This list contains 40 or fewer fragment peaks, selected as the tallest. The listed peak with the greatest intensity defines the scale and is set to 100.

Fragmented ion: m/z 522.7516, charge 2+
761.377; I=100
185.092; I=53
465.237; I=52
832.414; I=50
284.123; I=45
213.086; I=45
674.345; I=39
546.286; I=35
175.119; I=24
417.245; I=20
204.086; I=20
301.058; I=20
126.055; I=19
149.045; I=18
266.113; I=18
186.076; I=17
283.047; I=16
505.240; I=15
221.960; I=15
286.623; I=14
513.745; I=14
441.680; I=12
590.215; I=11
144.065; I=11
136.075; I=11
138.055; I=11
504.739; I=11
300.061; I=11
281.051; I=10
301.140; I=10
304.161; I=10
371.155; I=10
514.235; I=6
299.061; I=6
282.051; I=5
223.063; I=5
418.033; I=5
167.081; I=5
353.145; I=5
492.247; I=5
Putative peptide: DPASQEIER
Assignment confidence: 0.99
Also possible: none
Chemical formula: C42H69N13O18
Theoretical neutral mass: 1043.4884 Da
Mass error: +0.3 ppm
Share of listed intensity explained: 65%
Cleavages seen: 8 of 8
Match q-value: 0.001
From protein: Aconitate hydratase, mitochondrial (ACO2, Q99798)
Protein positions: 76-84
Specificity: one end was not made by the enzyme
Peaks accounted for:
175.119	y1+ +R
304.161	y2+ +E
417.245	y3+ +I
546.286	y4+ +E
674.345	y5+ +Q
761.377	y6+ +S
832.414	y7+ +A
465.237	y8++ +P
213.086	b2+ +DP
284.123	b3+ +A
371.155	b4+ +S
266.113	b3-H2O+
353.145	b4-H2O+
185.092	a2+
513.745	precursor-H2O++
514.235	precursor-NH3++

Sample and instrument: Biological source: Homo sapiens. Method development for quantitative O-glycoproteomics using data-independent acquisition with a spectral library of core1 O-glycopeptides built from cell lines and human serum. The sample: material: serum; depletion: top 12 abundant proteins depleted; extract: Jacalin lectin enrichment (T/Tn glycopeptides), high-pH fractionated. Proteins were digested with trypsin. The instrument in this experiment was Orbitrap Fusion; ions were fragmented by HCD.